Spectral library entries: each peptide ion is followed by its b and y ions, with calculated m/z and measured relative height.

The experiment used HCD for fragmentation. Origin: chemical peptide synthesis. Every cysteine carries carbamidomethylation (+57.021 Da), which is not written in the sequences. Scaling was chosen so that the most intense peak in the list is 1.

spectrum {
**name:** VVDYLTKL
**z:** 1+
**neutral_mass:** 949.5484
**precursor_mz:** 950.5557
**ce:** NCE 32
idx | m/z | интенсивность | отнесение
1 | 199.144 | 0.17 | b2
2 | 260.197 | 0.31 | y2
3 | 314.171 | 1.00 | b3
4 | 361.245 | 0.33 | y3
5 | 474.329 | 0.14 | y4
6 | 477.234 | 0.46 | b4
7 | 590.318 | 0.15 | b5
8 | 637.392 | 0.18 | y5
9 | 691.366 | 0.10 | b6
10 | 752.419 | 0.09 | y6
11 | 819.461 | 0.06 | b7
}

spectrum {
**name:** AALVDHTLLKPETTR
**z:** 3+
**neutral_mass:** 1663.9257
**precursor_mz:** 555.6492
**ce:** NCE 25
idx | m/z | интенсивность | отнесение
1 | 143.081 | 0.33 | b2
2 | 175.119 | 0.03 | y1
3 | 256.166 | 0.48 | b3
4 | 302.158 | 0.73 | y5 2+
5 | 355.234 | 0.09 | b4
6 | 366.206 | 0.15 | y6 2+
7 | 377.214 | 0.09 | y3
8 | 506.257 | 0.06 | y4
9 | 529.814 | 0.12 | y9 2+
10 | 531.819 | 0.06 | b10 2+
11 | 598.343 | 0.33 | y10 2+
12 | 603.310 | 1.00 | y5
13 | 655.857 | 0.82 | y11 2+
14 | 705.391 | 0.97 | y12 2+
15 | 708.367 | 0.06 | b7
16 | 731.405 | 0.09 | y6
17 | 761.933 | 0.70 | y13 2+
18 | 797.452 | 0.12 | y14 2+
19 | 821.452 | 0.09 | b8
20 | 844.489 | 0.06 | y7
21 | 934.536 | 0.24 | b9
22 | 957.573 | 0.03 | y8
23 | 1062.631 | 0.06 | b10
}

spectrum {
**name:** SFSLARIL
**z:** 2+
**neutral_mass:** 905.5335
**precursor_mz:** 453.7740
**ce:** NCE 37
idx | m/z | интенсивность | отнесение
1 | 132.102 | 0.02 | y1
2 | 235.108 | 0.17 | b2
3 | 245.186 | 0.04 | y2
4 | 322.140 | 0.03 | b3
5 | 401.287 | 0.04 | y3
6 | 472.324 | 0.35 | y4
7 | 585.408 | 0.20 | y5
8 | 662.362 | 0.02 | b6
9 | 672.440 | 1.00 | y6
10 | 819.509 | 0.01 | y7
}

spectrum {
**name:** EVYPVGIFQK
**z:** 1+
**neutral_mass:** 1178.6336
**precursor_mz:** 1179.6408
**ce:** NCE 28
idx | m/z | интенсивность | отнесение
1 | 229.118 | 0.04 | b2
2 | 275.171 | 0.04 | y2
3 | 392.182 | 0.05 | b3
4 | 422.240 | 0.29 | y3
5 | 489.234 | 0.04 | b4
6 | 535.324 | 0.10 | y4
7 | 592.345 | 0.40 | y5
8 | 645.324 | 0.09 | b6
9 | 758.408 | 0.21 | b7
10 | 788.466 | 1.00 | y7
11 | 905.477 | 0.11 | b8
12 | 951.530 | 0.41 | y8
13 | 1033.535 | 0.06 | b9
}

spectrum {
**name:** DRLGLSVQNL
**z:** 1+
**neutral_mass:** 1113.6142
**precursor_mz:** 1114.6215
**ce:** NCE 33
idx | m/z | интенсивность | отнесение
1 | 132.102 | 0.01 | y1
2 | 246.145 | 0.03 | y2
3 | 272.135 | 0.09 | b2
4 | 374.203 | 0.08 | y3
5 | 385.219 | 0.03 | b3
6 | 442.241 | 0.02 | b4
7 | 473.272 | 0.02 | y4
8 | 555.325 | 0.04 | b5
9 | 560.304 | 0.02 | y5
10 | 642.357 | 0.04 | b6
11 | 730.409 | 0.02 | y7
12 | 741.425 | 0.04 | b7
13 | 843.493 | 0.02 | y8
14 | 869.484 | 0.09 | b8
15 | 983.527 | 0.13 | b9
16 | 999.595 | 1.00 | y9
}

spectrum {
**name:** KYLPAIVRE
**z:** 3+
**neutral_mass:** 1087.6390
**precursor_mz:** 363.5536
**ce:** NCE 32
idx | m/z | интенсивность | отнесение
1 | 148.060 | 0.07 | y1
2 | 292.166 | 0.06 | b2
3 | 304.162 | 0.16 | y2
4 | 403.230 | 1.00 | y3
5 | 405.250 | 0.58 | b3
6 | 502.302 | 0.11 | b4
7 | 516.314 | 0.67 | y4
8 | 573.340 | 0.25 | b5
9 | 587.351 | 0.29 | y5
10 | 684.404 | 0.05 | y6
}

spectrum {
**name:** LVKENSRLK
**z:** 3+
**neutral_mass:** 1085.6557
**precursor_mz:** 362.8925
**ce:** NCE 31
idx | m/z | интенсивность | отнесение
1 | 147.113 | 0.09 | y1
2 | 213.160 | 0.05 | b2
3 | 260.197 | 0.02 | y2
4 | 309.190 | 0.01 | y5 2+
5 | 373.711 | 0.16 | y6 2+
6 | 414.240 | 0.03 | b7 2+
7 | 416.298 | 0.02 | y3
8 | 437.759 | 1.00 | y7 2+
9 | 487.293 | 0.45 | y8 2+
10 | 503.330 | 0.10 | y4
11 | 617.373 | 0.33 | y5
12 | 746.416 | 0.89 | y6
13 | 874.510 | 0.05 | y7
}

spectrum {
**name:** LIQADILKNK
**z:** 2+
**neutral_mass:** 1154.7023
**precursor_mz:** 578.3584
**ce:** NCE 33
idx | m/z | интенсивность | отнесение
1 | 147.113 | 0.19 | y1
2 | 227.175 | 0.48 | b2
3 | 261.156 | 0.24 | y2
4 | 308.213 | 0.02 | y5 2+
5 | 355.234 | 0.24 | b3
6 | 389.251 | 0.25 | y3
7 | 401.245 | 0.01 | y7 2+
8 | 426.271 | 0.04 | b4
9 | 465.274 | 0.48 | y8 2+
10 | 502.335 | 0.23 | y4
11 | 521.816 | 0.44 | y9 2+
12 | 541.298 | 0.17 | b5
13 | 615.419 | 0.18 | y5
14 | 654.382 | 0.07 | b6
15 | 730.446 | 0.30 | y6
16 | 801.483 | 0.70 | y7
17 | 929.541 | 1.00 | y8
18 | 1042.625 | 0.08 | y9
}